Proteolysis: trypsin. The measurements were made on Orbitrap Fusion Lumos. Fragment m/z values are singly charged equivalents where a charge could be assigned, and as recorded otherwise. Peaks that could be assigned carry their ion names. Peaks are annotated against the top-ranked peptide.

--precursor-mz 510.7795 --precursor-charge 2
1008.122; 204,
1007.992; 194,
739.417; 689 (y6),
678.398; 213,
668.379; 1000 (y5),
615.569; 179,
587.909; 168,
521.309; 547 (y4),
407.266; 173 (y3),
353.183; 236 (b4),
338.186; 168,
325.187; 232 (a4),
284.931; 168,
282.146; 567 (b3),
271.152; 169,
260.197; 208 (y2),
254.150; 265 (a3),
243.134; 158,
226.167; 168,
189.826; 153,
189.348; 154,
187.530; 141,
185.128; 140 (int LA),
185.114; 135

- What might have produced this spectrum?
  [Gln->pyro-Glu]-QGLAFNFLK [99%]

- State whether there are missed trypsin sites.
  Zero.

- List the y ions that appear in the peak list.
  y2, y3, y4, y5 and y6.

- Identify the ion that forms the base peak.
  The peak at m/z 668.379 is y5: the last 5 residues (FNFLK), charge 1+.